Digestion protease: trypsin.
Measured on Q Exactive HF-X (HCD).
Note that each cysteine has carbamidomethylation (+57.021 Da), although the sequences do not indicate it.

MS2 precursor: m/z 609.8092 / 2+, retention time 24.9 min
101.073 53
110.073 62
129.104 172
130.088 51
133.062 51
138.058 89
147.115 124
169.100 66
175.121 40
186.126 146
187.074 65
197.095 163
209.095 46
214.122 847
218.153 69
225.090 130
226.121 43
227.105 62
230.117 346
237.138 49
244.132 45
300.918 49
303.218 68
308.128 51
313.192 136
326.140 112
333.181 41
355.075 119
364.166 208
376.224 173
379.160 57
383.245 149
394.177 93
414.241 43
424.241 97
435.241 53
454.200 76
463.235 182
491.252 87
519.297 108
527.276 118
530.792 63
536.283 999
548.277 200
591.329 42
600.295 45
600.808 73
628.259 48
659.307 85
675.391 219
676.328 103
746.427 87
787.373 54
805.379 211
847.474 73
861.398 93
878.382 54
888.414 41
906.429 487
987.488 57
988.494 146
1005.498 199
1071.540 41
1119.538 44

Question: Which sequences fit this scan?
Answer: VNVTEQGN[Deamidated]GTAK (firm)

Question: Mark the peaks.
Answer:
101.073 imm Q
129.104 y1-H2O
130.088 y1-NH3
147.115 y1
186.126 a2
197.095 b2-NH3
214.122 b2
218.153 y2
230.117 int. GTA
313.192 b3
376.224 y4
414.241 b4
491.252 y5
548.277 y6
600.808 p-H2O 2+
659.307 y7-NH3
787.373 y8-H2O
805.379 y8
888.414 y9-H2O
906.429 y9
987.488 y10-H2O
1005.498 y10
1119.538 y11